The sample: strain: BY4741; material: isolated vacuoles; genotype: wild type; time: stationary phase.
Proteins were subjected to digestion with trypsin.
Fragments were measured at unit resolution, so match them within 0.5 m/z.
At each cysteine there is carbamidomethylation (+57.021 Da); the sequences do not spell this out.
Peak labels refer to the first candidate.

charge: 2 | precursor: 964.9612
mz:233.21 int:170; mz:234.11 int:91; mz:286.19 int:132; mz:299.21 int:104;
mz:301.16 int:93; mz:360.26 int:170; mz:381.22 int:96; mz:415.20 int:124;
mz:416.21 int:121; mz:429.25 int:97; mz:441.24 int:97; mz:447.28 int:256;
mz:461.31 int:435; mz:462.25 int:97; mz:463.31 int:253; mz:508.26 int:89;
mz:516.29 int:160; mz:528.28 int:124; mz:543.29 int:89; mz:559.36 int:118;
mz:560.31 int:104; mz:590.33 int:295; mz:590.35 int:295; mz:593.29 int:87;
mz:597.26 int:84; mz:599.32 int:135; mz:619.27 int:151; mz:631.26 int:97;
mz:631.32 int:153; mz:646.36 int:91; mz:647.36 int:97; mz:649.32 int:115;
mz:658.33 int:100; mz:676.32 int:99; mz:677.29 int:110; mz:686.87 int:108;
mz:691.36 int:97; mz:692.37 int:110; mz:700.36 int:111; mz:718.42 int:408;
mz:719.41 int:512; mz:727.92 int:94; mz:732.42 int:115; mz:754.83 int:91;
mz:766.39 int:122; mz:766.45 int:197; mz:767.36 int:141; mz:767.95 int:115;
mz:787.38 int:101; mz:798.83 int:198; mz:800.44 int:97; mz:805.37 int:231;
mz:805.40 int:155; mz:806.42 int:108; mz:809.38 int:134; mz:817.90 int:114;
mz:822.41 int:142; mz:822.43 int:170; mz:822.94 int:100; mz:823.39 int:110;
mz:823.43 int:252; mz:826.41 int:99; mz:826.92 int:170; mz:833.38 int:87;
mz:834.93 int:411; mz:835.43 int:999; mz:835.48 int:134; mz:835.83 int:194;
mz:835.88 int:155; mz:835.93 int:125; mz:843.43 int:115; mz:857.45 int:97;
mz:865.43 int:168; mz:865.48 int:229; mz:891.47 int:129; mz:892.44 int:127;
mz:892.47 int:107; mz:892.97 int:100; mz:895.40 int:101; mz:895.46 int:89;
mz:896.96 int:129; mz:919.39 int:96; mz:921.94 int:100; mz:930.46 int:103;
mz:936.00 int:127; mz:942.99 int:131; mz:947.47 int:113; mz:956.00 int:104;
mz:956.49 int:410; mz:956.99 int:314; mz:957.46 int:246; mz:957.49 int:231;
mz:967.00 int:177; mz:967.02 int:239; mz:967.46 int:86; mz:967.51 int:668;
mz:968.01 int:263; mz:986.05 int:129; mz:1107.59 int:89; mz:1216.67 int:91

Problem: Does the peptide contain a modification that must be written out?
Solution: None to report.

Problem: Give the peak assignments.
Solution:
* 233.21 = a2
* 360.26 = y3
* 429.25 = b4-NH3
* 461.31 = y4
* 462.25 = y4 iso1
* 543.29 = b5-H2O
* 590.33 = y5
* 647.36 = a6
* 658.33 = b6-NH3
* 700.36 = y6-H2O
* 718.42 = y6
* 805.37 = b7-NH3
* 822.43 = b7
* 834.93 = y14(2+)
* 865.48 = y7
* 891.47 = y15(2+)
* 919.39 = b8-NH3
* 956.00 = precursor-H2O(2+)
* 1107.59 = y9

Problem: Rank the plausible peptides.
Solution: FIGQDNFNQFQETVNK
Match confidence: 0.99

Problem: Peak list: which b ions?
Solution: b7.

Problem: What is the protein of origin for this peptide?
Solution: Protein transport protein YIF1 (YIF1, P53845), residues 78 to 93.